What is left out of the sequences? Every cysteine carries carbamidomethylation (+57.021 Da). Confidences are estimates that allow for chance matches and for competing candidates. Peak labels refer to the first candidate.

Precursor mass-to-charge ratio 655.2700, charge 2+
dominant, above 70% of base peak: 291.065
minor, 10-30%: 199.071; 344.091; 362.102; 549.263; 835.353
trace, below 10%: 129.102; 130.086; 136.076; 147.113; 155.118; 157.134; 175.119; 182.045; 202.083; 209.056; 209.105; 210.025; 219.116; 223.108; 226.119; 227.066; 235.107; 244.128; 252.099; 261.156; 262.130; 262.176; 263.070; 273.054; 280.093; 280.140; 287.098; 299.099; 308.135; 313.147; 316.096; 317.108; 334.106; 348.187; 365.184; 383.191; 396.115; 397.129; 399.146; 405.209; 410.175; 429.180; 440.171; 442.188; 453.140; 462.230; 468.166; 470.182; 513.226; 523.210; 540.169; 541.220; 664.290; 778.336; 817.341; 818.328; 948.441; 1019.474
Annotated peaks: {"y1-H2O": 129.102, "y1-NH3": 130.086, "y1": 147.113, "int(SN)": 202.083, "b2-CH4SO": 227.066, "y2-NH3": 244.128, "y2": 261.156, "a2": 263.070, "b2-H2O": 273.054, "int(GND)": 287.098, "b2": 291.065, "int(NDS-H2O)": 299.099, "int(NDS)": 317.108, "a3": 334.106, "b3-H2O": 344.091, "y3": 348.187, "b3": 362.102, "y4": 405.209, "y5": 462.230, "y6": 549.263, "y7": 664.290, "y8": 778.336, "y9-H2O": 817.341, "y9-NH3": 818.328, "y9": 835.353, "y10": 948.441, "y11": 1019.474}
Leading candidate: [+27.9949]-DM[+15.9949]AIGNDSGGSNK (85%)
Modified residues: formylation on the N-terminus and oxidation on M2; Elemental formula: C49H80N16O24S; Theoretical neutral mass: 1308.5252 Da; Error: +0.2 ppm; Cleavages seen: 11 of 12; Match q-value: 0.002

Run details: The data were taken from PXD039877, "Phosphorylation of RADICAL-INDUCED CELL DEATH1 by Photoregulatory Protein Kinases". Source organism: Arabidopsis thaliana. enzyme=trypsin. Instrument = Q Exactive HF; fragmentation = HCD.